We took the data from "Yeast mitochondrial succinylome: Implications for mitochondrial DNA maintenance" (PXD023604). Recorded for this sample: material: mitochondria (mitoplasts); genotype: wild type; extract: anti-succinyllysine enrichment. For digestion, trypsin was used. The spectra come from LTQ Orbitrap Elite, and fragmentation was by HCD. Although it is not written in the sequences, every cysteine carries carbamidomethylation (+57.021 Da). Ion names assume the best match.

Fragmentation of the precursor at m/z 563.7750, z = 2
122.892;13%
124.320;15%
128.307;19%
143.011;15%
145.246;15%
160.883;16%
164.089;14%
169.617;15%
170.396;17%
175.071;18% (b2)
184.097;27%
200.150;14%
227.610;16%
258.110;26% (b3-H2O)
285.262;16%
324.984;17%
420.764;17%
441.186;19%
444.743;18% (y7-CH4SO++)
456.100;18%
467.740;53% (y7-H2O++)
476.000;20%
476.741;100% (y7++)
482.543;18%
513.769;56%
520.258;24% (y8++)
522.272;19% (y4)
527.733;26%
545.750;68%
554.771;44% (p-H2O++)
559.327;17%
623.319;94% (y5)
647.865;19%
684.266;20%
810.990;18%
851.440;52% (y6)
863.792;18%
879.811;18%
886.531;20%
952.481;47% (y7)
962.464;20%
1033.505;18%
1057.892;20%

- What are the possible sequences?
  SSTK(succ)TM(ox)TVR [0.90]

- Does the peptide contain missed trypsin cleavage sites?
  No missed sites.

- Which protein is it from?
  Pyruvate dehydrogenase E1 component subunit beta, mitochondrial (PDB1, P32473), residues 34 to 42.